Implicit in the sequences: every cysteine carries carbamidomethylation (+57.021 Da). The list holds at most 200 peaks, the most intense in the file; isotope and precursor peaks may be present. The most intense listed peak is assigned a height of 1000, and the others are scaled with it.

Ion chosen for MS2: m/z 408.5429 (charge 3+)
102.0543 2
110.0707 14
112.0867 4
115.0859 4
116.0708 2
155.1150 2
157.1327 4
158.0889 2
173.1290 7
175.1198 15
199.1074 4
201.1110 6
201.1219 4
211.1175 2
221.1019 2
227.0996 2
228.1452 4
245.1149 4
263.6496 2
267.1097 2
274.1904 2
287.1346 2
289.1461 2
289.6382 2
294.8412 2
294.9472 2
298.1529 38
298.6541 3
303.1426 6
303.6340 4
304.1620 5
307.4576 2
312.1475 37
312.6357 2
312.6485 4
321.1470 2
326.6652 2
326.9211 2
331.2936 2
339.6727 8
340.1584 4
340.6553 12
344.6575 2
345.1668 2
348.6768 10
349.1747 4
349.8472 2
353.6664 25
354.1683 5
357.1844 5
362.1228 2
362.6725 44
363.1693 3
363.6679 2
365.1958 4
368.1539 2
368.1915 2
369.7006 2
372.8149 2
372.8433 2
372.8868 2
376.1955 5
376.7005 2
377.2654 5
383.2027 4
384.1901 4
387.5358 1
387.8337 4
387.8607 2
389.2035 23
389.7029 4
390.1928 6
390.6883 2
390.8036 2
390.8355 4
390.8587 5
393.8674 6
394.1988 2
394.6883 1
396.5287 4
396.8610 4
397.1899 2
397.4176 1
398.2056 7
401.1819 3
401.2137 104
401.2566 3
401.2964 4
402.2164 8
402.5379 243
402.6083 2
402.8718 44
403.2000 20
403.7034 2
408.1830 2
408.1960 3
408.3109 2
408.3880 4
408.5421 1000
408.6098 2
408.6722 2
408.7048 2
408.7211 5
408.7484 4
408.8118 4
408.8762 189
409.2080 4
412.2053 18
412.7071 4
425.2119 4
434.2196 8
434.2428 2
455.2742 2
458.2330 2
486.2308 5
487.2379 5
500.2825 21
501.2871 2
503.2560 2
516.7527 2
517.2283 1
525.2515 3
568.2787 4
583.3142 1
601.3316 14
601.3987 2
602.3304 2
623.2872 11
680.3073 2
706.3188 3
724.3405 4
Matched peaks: y1 175.1198, y2 304.1620, y3 401.2137, y3^2+ 201.1110, y4 500.2825, y5 601.3316, y6^2+ 369.7006, y7^2+ 434.2196, b2 228.1452, b3 357.1844, b4 486.2308, b5 623.2872, b5^2+ 312.1475, b6 724.3405, b6^2+ 362.6725, b7^2+ 412.2053, b9^2+ 525.2515, y2-NH3 287.1346, y3-H2O 383.2027, y3-NH3 384.1901, y5-H2O 583.3142, y7-H2O^2+ 425.2119, y9-NH3^2+ 568.2787, b2-NH3 211.1175, b3-NH3 340.1584, b5-H2O^2+ 303.1426, b5-NH3^2+ 303.6340, b6-H2O 706.3188, b6-H2O^2+ 353.6664, b7-H2O^2+ 403.2000, a4 458.2330, precursor-H2O^3+ 402.5379, precursor^3+ 408.5421, internal TV-CO 173.1290, internal TV 201.1219, internal EH 267.1097, internal EHT 368.1539, immonium E 102.0543, immonium H 110.0707, immonium R-NH3 112.0867, b5^2+ M+1 312.6485, b6-H2O^2+ M+1 354.1683, y3 M+1 402.2164, precursor-H2O^3+ M+1 402.8718, b7-H2O^2+ M+1 403.7034, b7^2+ M+1 412.7071, y4 M+1 501.2871, y5 M+1 602.3304
Candidate: AREEHTVPER 0.99
Chemical formula: C50H82N18O18
Precursor error: +1.2 ppm
Bond coverage: 8 of 9
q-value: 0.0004
Neutral mass: 1222.607 Da
Residues the ladder does not order: A1-R2

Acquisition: The peptides result from digestion with trypsin.